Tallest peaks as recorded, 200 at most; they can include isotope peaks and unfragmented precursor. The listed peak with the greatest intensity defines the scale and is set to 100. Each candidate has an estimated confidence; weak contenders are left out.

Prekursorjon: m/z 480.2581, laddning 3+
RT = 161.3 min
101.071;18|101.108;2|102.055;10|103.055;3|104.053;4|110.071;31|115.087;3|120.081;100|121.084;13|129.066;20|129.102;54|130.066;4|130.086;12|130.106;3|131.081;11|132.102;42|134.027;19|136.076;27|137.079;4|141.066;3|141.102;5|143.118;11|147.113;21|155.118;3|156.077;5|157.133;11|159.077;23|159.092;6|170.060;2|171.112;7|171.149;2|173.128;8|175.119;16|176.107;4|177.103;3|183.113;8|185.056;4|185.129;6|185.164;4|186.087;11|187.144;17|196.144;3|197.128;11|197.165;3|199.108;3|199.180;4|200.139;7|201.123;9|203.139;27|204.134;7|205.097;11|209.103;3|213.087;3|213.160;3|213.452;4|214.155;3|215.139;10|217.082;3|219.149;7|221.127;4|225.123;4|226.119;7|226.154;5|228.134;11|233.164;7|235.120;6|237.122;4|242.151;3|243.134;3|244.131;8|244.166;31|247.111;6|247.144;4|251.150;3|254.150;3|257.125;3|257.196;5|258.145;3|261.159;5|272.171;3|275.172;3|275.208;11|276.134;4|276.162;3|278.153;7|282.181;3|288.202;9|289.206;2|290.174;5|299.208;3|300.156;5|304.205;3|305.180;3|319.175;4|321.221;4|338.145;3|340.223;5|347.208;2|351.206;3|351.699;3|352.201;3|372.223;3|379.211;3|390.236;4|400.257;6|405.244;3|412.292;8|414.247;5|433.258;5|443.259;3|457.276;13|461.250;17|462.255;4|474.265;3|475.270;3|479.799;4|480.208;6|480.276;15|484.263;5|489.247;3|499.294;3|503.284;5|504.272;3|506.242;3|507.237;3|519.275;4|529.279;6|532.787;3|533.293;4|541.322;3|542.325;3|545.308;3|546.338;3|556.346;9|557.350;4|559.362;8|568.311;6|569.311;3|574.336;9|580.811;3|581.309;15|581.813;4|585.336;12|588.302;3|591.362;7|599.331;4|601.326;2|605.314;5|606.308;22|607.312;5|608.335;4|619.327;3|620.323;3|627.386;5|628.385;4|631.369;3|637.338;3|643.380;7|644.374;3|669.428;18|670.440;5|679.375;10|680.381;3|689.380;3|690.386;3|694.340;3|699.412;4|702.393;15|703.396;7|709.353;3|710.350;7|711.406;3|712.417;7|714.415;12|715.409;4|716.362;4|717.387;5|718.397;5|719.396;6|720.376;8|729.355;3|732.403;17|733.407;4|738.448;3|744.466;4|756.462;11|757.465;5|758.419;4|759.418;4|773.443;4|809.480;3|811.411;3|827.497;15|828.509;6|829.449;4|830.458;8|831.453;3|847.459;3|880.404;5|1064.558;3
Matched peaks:
147.113 → y(1)
275.208 → y(2)
390.236 → y(3)
519.275 → y(4)
606.308 → y(5)
719.396 → y(6)
880.404 → y(7)
200.139 → b(2)
299.208 → b(3)
412.292 → b(4)
559.362 → b(5)
720.376 → b(6)
129.102 → y(1)-H2O
130.086 → y(1)-NH3
257.196 → y(2)-H2O
372.223 → y(3)-H2O
588.302 → y(5)-H2O
183.113 → b(2)-NH3
282.181 → b(3)-NH3
141.102 → b(3)-H2O²⁺
101.108 → a(1)
102.055 → immonium E
120.081 → immonium F
121.084 → immonium F 13C
130.106 → y(1)-H2O 13C
607.312 → y(5) 13C
Possible peptides:
1. KAVLFC[Carboxymethyl]LSEDKK, 99%
Elemental formula: C64H107N15O20S | Calculated mass: 1437.7538 Da | Mass error: -0.9 ppm | Explained intensity: 23% | Bonds covered: 10 of 11 | Residues whose order the peaks leave open: K1-A2
Likely also present: FGAPPHAGGGIGLER/3 at m/z 479.26, with y(1) 175.119, b(2) 205.097, b(3) 276.134, y(4) 474.265, y(6) 644.374, y(8) 758.419, y(9) 829.449

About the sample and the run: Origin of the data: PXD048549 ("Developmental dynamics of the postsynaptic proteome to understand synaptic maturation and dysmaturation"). Species in the dataset: Callithrix jacchus and Mus musculus. Sample details: health: normal; time: adult; extract: postsynaptic density fraction. Digestion protease: trypsin. Measured on Q Exactive HF-X (HCD).